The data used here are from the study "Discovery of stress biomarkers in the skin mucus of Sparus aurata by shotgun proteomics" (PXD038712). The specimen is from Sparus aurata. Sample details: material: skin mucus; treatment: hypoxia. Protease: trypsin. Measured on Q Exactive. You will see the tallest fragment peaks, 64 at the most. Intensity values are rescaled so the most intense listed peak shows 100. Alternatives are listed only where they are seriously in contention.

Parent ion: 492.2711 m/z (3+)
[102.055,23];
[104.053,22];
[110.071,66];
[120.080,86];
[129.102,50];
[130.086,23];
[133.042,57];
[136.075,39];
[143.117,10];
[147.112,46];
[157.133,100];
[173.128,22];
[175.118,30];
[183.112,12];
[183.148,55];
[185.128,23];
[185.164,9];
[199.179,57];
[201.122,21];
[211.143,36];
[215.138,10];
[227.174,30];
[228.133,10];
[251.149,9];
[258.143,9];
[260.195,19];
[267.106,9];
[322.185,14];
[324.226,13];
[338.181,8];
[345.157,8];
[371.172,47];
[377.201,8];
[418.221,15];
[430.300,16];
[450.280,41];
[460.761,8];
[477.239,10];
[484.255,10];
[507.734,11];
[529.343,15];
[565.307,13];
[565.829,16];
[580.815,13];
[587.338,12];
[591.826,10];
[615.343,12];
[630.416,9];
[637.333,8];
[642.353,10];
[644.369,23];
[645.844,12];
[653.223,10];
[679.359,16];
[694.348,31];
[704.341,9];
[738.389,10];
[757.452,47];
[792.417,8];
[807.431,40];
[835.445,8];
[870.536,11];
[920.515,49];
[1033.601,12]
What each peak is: 102.055 is imm. E; 120.080 is imm. F; 129.102 is y1-H2O; 130.086 is y1-NH3; 133.042 is imm. C(cam); 147.112 is y1; 157.133 is a2; 185.128 is b2; 324.226 is internal-PIL; 345.157 is b3; 371.172 is internal-IC[Carbamidomethyl]P; 450.280 is y3; 460.761 is y7^2; 484.255 is internal-IC[Carbamidomethyl]PI; 565.307 is y4; 565.829 is y9^2; 637.333 is y10-NH3^2; 645.844 is y10^2; 694.348 is y5; 807.431 is y6; 920.515 is y7; 1033.601 is y8
Assignment: AIC[Carbamidomethyl]PILLEDFRK [90%]
Calculated monoisotopic mass: 1473.8014 Da; Precursor mass error: -6.7 ppm; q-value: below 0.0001; Organism: Sparus aurata; Order not shown by the fragments: A1-I2, F10-R11